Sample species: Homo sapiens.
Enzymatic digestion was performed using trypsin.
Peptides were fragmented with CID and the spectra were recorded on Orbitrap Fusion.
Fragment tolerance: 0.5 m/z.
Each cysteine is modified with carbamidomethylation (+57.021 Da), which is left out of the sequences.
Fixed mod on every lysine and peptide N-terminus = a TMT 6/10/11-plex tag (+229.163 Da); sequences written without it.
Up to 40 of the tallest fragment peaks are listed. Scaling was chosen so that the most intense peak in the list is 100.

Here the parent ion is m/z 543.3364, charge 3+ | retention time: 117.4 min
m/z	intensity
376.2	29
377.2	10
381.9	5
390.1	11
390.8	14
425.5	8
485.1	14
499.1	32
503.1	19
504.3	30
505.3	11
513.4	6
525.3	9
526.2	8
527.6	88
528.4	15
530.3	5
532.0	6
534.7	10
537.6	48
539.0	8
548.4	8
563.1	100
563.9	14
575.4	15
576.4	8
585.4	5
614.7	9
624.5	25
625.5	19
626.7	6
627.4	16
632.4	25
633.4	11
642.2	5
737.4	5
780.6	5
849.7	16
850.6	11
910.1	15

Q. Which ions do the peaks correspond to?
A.
376.2  y1 +K
504.3  y2 +Q
575.4  y3 +A
632.4  y4 +G
390.1  y5++ +F
503.1  y7++ +PQ
624.5  b4
849.7  b6 +PQ
425.5  b6++
499.1  b7++ +F
527.6  b8++ +G
563.1  b9++ +A
627.4  b10++ +Q
525.3  a3
537.6  p-H2O+++
377.2  y1 M+1
505.3  y2 M+1
633.4  y4 M+1
850.6  b6 M+1

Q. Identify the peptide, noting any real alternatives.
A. ILPAPQFGAQK
Estimated probability: 99%

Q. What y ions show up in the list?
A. y1, y2, y3, y4, y5 and y7.

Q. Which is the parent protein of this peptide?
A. BCAS3 microtubule associated cell migration factor (BCAS3, Q9H6U6), residues 128 to 138.

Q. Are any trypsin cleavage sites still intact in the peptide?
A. No missed sites.

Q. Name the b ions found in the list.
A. b4, b6, b7, b8, b9 and b10.